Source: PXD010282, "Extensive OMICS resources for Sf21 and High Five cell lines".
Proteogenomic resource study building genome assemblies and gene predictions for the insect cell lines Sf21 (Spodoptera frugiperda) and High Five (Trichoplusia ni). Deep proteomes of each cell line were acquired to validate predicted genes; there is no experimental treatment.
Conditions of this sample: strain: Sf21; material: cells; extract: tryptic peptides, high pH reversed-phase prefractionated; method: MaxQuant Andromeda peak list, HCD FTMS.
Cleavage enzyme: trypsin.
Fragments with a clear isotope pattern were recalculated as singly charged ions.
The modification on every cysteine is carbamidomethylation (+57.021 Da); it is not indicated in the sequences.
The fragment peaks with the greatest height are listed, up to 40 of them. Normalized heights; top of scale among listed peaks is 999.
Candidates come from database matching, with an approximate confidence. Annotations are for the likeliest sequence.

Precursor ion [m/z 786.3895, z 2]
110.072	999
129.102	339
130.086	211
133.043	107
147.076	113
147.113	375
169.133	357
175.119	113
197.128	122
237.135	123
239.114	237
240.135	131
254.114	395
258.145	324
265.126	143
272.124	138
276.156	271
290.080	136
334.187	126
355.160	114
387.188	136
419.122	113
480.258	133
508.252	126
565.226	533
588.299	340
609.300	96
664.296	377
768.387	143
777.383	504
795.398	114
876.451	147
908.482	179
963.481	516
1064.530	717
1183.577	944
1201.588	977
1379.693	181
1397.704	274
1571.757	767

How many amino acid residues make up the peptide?
The peptide is 14 residues long.

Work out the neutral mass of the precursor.
1570.764 Da, i.e. (m/z − 1.00728) × 2.

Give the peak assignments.
147.113: y1+ +K
276.156: y2+ +E
565.226: y4+ +CE
664.296: y5+ +V
777.383: y6+ +I
876.451: y7+ +V
963.481: y8+ +S
1064.530: y9+ +T
1201.588: y10+ +H
1397.704: y12+ +PV
272.124: b3+ +SSP
508.252: b5+ +VH
609.300: b6+ +T
795.398: b8+ +SV
908.482: b9+ +I
129.102: y1-H2O+
130.086: y1-NH3+
258.145: y2-H2O+
387.188: y3-H2O+
1183.577: y10-H2O+
1379.693: y12-H2O+
254.114: b3-H2O+
147.076: a2+
480.258: a5+
169.133: PV-CO internal
197.128: PV internal
237.135: VH internal
239.114: HT internal
290.080: CE internal
334.187: PVH internal
419.122: CEE internal
110.072: imm H
133.043: imm C(cam)

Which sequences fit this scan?
* SSPVHTSVIVCEEK (prob. 99%)

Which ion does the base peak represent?
m/z 110.072 = imm H; the immonium ion of histidine.

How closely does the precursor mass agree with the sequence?
That is an error of -1.1 ppm, since the calculated m/z is 786.3903.

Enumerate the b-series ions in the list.
b3, b5, b6, b8 and b9.